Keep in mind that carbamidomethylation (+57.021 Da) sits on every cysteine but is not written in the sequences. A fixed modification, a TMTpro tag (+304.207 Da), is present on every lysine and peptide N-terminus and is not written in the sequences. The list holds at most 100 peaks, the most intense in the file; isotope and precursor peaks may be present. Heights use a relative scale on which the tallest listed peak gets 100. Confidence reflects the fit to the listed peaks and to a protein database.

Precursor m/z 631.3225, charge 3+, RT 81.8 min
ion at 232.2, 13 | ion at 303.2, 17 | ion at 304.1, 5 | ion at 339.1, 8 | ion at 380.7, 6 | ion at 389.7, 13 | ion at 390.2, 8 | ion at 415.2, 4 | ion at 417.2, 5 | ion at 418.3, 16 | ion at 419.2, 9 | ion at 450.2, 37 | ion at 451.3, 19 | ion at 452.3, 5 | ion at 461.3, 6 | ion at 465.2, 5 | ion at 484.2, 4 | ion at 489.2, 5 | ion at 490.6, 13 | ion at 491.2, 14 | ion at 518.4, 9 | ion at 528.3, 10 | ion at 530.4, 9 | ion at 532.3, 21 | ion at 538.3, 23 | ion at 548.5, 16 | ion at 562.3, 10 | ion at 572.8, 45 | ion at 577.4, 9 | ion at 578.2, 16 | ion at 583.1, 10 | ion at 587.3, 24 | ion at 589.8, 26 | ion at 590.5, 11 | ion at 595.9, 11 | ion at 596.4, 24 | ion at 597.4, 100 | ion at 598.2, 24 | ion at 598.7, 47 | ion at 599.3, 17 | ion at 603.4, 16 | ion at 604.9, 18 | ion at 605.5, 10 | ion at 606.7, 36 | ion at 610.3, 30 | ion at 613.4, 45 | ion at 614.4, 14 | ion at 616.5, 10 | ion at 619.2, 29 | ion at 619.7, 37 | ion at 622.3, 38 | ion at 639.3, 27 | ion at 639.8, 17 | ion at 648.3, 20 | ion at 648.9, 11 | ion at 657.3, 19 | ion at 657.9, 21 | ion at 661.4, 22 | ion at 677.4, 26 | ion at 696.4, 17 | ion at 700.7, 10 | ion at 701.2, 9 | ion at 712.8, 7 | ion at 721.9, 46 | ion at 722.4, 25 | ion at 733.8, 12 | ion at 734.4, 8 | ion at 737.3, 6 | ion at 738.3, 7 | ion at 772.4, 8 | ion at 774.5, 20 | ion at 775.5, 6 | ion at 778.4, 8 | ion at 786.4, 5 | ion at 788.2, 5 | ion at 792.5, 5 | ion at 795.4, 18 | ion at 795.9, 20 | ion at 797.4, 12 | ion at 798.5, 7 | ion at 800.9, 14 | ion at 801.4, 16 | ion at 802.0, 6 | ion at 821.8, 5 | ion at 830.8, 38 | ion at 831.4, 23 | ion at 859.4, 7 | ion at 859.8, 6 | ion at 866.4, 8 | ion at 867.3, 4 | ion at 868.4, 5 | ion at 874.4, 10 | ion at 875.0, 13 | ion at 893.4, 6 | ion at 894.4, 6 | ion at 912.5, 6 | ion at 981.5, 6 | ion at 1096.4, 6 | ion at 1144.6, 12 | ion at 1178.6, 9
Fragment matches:
| m/z | ion |
|---|---|
| 232.2 | y2+ |
| 303.2 | y3+ |
| 418.3 | b1+ |
| 450.2 | y4+ |
| 548.5 | b7++ |
| 578.2 | b2+ |
| 597.4 | y5+ |
| 598.2 | y5+ iso1 |
| 598.7 | b8++ |
| 648.3 | b9++ |
| 657.9 | y12++ |
| 677.4 | b3+ |
| 696.4 | y6+ |
| 721.9 | b10++ |
| 778.4 | b4+ |
| 786.4 | b11-H2O++ |
| 795.4 | b11++ |
| 797.4 | y7+ |
| 798.5 | y7+ iso1 |
| 830.8 | b12++ |
| 859.4 | b13++ |
| 893.4 | b5+ |
| 912.5 | y8+ |
| 981.5 | y9-H2O+ |
Possible sequences:
1) ICVTDSDTVFFAGR | high, 99%
PTMs: only the fixed ones | Elemental formula: C77[13C]7H131N19[15N]2O26S | Monoisotopic mass: 1890.9470 Da | Mass error: -0.7 ppm | Share of listed intensity explained: 33% | Taxon: Streptomyces formicae | Observed mass: 1890.946 Da

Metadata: Source organism: Streptomyces formicae. Sample conditions: material: whole-cell biomass; medium: SFM agar; time: 5 days growth. Digestion was done with trypsin. These are CID spectra acquired on Orbitrap Eclipse. Fragment masses are of low resolution, good to about 0.5 m/z.